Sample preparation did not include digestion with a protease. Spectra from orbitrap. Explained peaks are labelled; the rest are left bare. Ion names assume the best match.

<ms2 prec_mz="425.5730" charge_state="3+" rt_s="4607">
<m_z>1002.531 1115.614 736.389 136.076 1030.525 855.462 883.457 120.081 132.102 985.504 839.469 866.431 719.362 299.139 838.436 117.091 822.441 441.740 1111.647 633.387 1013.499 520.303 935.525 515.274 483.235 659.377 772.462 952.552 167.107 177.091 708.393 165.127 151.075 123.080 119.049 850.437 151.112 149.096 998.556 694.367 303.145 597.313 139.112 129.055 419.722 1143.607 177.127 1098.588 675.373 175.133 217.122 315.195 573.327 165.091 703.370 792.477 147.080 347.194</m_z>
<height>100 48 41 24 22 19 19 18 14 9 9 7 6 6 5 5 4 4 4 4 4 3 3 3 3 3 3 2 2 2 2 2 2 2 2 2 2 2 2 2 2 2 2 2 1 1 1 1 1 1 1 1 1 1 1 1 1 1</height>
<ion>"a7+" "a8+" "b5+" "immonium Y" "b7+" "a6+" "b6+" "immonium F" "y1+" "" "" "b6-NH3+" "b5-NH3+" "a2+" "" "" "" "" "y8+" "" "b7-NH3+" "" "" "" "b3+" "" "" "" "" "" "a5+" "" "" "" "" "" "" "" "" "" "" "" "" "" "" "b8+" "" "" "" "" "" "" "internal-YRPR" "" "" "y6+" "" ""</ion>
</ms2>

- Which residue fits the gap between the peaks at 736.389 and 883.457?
  Difference 147.068, in line with phenylalanine (F) (residue mass 147.068).

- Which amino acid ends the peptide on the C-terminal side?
  Leucine or isoleucine, L/I.

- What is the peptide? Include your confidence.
  YYRPRFFLL
Assignment confidence: 99%

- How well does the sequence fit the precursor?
  Computed m/z 425.5730, giving 0.0 ppm error.

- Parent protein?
  DNA (cytosine-5)-methyltransferase 1 (DNMT1, P26358), residues 1257 to 1265.

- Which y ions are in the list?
  y1, y6 and y8.

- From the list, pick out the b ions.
  b3, b5, b6, b7 and b8.